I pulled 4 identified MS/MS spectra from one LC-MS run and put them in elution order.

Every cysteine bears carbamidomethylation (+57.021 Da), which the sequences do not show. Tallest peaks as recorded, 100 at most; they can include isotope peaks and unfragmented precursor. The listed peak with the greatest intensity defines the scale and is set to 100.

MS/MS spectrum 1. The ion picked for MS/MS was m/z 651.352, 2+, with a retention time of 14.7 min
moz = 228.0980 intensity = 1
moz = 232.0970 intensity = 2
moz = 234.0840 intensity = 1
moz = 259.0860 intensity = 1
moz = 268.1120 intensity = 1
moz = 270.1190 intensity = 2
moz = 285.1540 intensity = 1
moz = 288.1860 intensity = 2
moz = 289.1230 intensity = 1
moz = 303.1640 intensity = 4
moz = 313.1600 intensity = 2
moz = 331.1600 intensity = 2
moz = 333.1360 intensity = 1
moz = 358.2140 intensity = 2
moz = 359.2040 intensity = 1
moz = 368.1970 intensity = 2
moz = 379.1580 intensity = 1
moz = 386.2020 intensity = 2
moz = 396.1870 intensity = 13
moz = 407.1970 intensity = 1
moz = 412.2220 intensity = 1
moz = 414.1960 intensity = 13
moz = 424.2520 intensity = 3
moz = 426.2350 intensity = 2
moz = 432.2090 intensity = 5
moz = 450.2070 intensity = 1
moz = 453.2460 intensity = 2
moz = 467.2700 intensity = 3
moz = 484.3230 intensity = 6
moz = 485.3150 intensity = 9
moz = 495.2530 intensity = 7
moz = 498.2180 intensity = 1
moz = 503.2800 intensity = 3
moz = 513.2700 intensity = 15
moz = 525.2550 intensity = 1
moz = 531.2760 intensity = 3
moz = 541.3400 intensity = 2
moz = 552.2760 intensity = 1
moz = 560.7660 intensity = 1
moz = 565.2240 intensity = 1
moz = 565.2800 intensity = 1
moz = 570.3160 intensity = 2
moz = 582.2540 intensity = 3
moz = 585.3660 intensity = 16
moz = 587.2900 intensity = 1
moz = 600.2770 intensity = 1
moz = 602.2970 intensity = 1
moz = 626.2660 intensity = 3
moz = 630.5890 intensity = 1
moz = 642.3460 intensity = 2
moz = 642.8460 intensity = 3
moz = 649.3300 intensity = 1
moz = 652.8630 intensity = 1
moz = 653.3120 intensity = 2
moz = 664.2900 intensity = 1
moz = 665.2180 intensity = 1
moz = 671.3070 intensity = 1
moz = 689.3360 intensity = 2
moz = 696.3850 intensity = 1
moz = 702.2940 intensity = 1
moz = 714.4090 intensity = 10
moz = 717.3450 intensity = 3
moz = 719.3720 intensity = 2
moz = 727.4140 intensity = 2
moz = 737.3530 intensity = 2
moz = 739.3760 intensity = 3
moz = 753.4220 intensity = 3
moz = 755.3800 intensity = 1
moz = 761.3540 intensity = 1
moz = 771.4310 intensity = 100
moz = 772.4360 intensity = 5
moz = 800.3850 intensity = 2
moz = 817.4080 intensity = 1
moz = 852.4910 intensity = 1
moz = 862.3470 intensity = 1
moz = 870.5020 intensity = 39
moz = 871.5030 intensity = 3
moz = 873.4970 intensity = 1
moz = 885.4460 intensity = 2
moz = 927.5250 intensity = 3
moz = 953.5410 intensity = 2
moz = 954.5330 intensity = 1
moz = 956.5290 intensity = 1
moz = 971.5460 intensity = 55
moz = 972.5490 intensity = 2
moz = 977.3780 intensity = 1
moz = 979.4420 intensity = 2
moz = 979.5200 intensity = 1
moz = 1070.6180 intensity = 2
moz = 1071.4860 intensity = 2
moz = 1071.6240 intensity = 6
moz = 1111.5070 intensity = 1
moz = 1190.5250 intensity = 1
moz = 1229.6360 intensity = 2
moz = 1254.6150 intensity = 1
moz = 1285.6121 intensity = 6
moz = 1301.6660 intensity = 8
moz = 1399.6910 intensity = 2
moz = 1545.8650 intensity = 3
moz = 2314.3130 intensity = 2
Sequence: SGSVTVGETPVIR (99%)
PTMs: none | Calculated monoisotopic mass: 1300.6987 Da | Intensity explained: 66% | Observed mass: 1300.689 Da
Fragment matches: b3 232.0970, a4 303.1640, b4 331.1600, b5-18 414.1960, b5 432.2090, y4 484.3230, a6 503.2800, b6-18 513.2700, b6 531.2760, y11-18(2+) 570.3160, y5 585.3660, prec-18(2+) 642.3460, prec-17(2+) 642.8460, y6 714.4090, b8 717.3450, y7-18 753.4220, y7 771.4310, y7 M+1 772.4360, b9-18 800.3850, y8-18 852.4910, y8 870.5020, y8 M+1 871.5030, y9-18 953.5410, y9 971.5460, y9 M+1 972.5490, y10 1070.6180

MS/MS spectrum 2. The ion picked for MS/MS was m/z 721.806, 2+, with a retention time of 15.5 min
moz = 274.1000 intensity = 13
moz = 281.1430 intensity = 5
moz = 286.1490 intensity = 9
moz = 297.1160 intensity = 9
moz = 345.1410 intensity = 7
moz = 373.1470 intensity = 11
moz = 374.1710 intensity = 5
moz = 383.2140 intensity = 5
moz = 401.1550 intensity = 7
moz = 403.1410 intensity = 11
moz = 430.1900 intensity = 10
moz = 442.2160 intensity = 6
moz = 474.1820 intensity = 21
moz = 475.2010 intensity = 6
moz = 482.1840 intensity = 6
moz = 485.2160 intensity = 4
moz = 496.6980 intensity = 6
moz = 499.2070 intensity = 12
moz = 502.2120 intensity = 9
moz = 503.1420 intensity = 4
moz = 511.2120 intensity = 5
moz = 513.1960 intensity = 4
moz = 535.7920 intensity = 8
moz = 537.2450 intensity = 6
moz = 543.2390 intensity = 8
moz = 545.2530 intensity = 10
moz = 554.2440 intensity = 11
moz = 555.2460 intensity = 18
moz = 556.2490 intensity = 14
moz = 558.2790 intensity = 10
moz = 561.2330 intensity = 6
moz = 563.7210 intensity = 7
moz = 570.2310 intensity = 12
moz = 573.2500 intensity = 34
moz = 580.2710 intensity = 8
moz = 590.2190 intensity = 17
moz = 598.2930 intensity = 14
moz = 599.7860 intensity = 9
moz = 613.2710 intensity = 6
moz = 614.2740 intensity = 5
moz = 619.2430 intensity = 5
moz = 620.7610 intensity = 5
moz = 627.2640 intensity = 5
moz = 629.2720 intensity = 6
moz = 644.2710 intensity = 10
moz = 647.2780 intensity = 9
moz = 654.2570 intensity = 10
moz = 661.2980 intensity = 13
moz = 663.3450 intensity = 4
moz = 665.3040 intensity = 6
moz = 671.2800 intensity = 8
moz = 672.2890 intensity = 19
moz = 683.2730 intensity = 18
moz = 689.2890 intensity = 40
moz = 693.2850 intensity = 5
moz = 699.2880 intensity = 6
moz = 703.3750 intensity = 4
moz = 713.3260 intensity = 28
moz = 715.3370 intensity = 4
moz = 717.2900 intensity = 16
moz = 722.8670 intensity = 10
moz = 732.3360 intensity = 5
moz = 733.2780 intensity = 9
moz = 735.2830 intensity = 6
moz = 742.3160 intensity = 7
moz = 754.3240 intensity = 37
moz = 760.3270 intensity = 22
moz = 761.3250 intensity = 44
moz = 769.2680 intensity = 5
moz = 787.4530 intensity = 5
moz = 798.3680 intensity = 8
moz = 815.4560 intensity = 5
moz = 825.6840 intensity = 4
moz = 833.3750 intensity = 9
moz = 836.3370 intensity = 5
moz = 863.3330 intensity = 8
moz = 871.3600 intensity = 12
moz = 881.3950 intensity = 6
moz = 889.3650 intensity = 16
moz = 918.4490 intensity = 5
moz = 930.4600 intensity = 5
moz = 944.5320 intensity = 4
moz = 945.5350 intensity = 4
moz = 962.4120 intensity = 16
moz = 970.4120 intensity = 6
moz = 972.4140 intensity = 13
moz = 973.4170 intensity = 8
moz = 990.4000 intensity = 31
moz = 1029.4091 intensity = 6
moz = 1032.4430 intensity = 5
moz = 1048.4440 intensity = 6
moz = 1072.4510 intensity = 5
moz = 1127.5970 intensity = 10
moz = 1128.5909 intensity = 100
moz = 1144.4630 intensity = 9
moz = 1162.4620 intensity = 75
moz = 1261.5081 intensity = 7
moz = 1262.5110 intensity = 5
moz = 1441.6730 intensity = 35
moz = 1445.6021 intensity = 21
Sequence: ATEQCVAETGDVY (99%)
PTMs: only the fixed ones | Calculated monoisotopic mass: 1441.6031 Da | Intensity explained: 30% | Observed mass: 1441.597 Da
Fragment matches: internal TGD 274.1000, y2 281.1430, internal ETGD 403.1410, b4 430.1900, y5 554.2440, b5 590.2190, a6 661.2980, b6-18 671.2800, b6 689.2890, a7 732.3360, b7-18 742.3160, y7 754.3240, b7 760.3270, b8-18 871.3600, b8 889.3650, b9-18 972.4140, b9-18 M+1 973.4170, b9 990.4000, b11-18 1144.4630, b11 1162.4620

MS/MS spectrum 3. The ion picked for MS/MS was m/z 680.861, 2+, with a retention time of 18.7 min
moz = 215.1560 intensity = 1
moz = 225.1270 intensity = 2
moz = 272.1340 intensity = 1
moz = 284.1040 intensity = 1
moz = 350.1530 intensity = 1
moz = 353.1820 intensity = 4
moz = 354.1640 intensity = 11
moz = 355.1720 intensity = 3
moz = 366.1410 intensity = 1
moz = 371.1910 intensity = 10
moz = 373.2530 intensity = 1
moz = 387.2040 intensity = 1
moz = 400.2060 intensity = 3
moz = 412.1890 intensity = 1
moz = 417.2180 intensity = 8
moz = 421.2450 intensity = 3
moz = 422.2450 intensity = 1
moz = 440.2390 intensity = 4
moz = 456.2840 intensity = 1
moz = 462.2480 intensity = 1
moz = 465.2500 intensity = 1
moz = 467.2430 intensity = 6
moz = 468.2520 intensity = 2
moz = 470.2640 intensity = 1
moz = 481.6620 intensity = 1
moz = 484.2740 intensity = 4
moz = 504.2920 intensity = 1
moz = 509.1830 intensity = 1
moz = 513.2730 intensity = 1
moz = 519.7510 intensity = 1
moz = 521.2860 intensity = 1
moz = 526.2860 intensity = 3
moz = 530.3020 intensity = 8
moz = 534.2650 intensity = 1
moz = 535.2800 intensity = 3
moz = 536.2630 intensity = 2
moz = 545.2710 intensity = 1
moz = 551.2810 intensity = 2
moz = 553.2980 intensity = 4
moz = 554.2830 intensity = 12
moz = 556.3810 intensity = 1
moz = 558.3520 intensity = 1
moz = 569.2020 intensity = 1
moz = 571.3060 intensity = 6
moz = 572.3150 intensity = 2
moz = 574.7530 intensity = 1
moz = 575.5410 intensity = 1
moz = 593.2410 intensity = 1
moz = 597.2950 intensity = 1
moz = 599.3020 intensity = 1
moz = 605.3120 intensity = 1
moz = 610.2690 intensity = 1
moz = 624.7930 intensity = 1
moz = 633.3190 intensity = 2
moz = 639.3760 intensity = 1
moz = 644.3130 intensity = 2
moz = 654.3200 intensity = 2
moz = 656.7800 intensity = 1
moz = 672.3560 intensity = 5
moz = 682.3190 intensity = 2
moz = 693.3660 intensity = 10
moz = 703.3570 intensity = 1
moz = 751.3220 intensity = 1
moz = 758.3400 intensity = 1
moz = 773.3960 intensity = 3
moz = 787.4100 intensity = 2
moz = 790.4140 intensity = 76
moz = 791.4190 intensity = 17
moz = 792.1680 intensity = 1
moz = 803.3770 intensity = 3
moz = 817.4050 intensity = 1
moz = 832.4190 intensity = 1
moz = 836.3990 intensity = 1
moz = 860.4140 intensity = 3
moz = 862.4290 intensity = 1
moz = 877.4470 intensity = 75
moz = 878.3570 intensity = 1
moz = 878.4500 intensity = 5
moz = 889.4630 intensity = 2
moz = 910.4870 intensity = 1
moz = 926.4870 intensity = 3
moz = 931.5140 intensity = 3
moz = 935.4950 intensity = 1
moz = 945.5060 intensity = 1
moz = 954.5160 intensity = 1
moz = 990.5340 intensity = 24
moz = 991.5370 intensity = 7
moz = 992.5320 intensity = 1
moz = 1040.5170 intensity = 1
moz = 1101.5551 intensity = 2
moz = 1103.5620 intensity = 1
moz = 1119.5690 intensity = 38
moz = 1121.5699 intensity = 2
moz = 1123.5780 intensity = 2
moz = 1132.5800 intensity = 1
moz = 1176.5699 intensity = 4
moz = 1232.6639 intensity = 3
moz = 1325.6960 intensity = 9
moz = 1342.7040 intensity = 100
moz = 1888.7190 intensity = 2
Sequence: QIELSPYLQNR (99%)
PTMs: none | Calculated monoisotopic mass: 1359.7147 Da | Intensity explained: 62% | Observed mass: 1359.707 Da
Fragment matches: y2-17 272.1340, b3-18 353.1820, b3-17 354.1640, b3 371.1910, y6-17(2+) 387.2040, y3 417.2180, b4-17 467.2430, b4 484.2740, y4-17 513.2730, y4 530.3020, y9-18(2+) 551.2810, b5-18 553.2980, b5-17 554.2830, b5 571.3060, prec-17(2+) 672.3560, y5 693.3660, y6-17 773.3960, y6 790.4140, y6 M+1 791.4190, y7-17 860.4140, y7 877.4470, y7 M+1 878.4500, b8-18 926.4870, y8 990.5340, y8 M+1 991.5370, y8 M+2 992.5320, y9-18 1101.5551, y9 1119.5690, y10 1232.6639

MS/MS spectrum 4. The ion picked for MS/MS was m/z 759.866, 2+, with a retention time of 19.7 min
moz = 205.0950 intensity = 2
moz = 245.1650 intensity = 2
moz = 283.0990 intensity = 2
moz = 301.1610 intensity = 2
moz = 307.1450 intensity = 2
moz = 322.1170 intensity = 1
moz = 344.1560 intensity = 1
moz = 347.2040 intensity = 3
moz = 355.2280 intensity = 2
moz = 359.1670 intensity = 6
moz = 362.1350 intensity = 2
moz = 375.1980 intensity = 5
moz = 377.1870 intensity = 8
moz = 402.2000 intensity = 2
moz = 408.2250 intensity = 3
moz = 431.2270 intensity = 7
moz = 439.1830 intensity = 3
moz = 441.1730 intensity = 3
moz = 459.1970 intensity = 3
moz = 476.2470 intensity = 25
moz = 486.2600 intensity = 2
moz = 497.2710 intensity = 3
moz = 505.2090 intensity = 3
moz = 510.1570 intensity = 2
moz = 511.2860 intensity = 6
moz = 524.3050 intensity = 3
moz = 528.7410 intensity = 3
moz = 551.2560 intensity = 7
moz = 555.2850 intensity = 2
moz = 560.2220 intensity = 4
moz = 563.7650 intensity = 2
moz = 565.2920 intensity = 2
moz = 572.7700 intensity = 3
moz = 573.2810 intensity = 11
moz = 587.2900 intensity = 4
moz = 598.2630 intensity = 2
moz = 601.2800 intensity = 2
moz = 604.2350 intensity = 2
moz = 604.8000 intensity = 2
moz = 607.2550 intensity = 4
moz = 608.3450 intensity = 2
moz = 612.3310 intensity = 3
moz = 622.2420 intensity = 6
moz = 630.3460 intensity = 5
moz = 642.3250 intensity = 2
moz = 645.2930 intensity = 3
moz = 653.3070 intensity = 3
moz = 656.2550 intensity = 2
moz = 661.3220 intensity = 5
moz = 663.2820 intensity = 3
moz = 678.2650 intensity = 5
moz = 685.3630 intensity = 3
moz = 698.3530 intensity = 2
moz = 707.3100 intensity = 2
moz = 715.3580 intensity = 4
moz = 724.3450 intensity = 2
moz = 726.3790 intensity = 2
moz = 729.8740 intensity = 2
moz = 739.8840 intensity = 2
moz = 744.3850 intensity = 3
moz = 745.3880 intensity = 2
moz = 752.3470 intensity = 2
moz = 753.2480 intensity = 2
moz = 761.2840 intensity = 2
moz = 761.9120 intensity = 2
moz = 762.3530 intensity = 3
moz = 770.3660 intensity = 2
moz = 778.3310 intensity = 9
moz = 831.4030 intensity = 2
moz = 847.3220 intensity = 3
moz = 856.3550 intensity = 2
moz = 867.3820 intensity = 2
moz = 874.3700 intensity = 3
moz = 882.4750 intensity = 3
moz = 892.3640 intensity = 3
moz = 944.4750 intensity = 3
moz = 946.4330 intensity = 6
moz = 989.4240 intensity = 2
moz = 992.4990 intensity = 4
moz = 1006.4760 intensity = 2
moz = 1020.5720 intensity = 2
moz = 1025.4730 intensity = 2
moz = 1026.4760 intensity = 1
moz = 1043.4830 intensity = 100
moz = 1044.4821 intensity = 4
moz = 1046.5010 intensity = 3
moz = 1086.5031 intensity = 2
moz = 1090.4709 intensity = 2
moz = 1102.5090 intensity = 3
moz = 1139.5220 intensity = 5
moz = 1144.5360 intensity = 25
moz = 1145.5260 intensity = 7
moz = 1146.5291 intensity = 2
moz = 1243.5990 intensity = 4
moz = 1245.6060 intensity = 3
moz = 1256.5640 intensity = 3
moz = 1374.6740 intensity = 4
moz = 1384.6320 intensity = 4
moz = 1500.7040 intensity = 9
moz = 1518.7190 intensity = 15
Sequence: GFAVTPPELTKDDE (90%)
PTMs: none | Calculated monoisotopic mass: 1517.7250 Da | Intensity explained: 43% | Observed mass: 1517.717 Da
Fragment matches: b2 205.0950, a4 347.2040, b4 375.1980, b5 476.2470, b6-18 555.2850, y10-18(2+) 563.7650, y10(2+) 572.7700, y5 607.2550, y8 946.4330, y9-18 1025.4730, y9-18 M+1 1026.4760, y9 1043.4830, y9 M+1 1044.4821, y10 1144.5360, y11 1243.5990, prec 1518.7190

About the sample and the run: Digestion protease: trypsin. What were the spectra measured on? timsTOF Pro.